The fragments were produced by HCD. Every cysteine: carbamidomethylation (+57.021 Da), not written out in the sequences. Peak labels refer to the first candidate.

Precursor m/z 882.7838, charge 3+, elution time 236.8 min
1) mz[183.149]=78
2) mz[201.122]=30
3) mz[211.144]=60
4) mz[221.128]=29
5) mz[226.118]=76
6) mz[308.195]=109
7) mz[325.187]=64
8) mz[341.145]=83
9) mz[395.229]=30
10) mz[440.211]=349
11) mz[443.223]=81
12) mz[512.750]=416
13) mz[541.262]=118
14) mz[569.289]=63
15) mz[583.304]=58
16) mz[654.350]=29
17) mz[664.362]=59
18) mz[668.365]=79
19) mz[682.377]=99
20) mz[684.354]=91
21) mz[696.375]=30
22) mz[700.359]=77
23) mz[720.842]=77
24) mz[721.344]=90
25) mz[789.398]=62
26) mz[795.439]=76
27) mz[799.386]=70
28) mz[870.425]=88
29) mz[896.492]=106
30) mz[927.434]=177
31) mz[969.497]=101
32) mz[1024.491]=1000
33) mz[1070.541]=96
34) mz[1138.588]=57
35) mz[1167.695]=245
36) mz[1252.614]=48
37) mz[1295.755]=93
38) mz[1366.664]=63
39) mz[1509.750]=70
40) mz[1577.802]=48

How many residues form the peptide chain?
Peptide length = 26 residues.

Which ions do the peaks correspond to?
583.30 y5, 684.35 y6 +T, 799.39 y7 +D, 927.43 y9 +GA, 1024.49 y10 +P, 512.75 y10++, 1252.61 y12 +DL, 1366.66 y13 +N, 569.29 b6, 682.38 b7 +L, 870.43 b9 +GM, 969.50 b10 +V, 1070.54 b11 +T, 1509.75 b15, 664.36 b7-H2O, 183.15 PL-CO internal, 201.12 LS internal, 211.14 PL internal, 226.12 PGA internal, 308.20 PPL internal, 325.19 PIN internal, 341.15 PGAD internal, 395.23 SPPL internal, 440.21 PIND internal

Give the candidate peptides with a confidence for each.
{"SSPPLSLGMVTPINDLPGADTSSYVK": 0.99}

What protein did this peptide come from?
Gamma-adducin (ADD3, Q9UEY8), residues 107 to 132.

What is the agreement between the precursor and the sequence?
Expected m/z 882.7826; deviation +1.4 ppm.